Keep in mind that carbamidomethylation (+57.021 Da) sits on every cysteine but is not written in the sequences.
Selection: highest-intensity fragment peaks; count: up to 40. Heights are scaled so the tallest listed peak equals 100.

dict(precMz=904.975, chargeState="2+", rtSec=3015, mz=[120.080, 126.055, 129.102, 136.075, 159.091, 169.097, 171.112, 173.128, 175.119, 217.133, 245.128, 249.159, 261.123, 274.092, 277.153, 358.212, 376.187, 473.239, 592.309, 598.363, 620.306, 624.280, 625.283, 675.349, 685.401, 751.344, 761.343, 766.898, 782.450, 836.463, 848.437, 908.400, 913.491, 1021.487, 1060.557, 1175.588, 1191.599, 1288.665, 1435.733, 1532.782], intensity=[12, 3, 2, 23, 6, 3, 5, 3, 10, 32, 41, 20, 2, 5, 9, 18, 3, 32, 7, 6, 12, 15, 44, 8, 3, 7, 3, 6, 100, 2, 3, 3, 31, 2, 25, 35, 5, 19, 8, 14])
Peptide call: IYPFLDFMPSPQVVR [almost certain, 99%]
PTMs: none
Chemical formula: C87H129N19O21S
Explained intensity: 80%
Bonds covered: 11 of 14
Residues the ladder does not order: P11-V14
Peak labels:
imm. F	120.080
imm. Y	136.075
y1	175.119
int PF-CO	217.133
int PF	245.128
a2	249.159
int YP	261.123
b2	277.153
int PFL	358.212
int FLD	376.187
int PFLD	473.239
y5	598.363
int PFLDF	620.306
y6	685.401
int PFLDFM	751.344
y13++	766.898
y7	782.450
y14++	848.437
y8	913.491
y9	1060.557
y10	1175.588
y11	1288.665
y12	1435.733
y13	1532.782

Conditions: Origin (species): Homo sapiens. Recorded for this sample: material: urine; clinical group: healthy; extract: protein fraction (ultrafiltration retentate, digested); fraction: fraction 3-5; method: LC-MS/MS, Q Exactive. Fragmentation technique: HCD.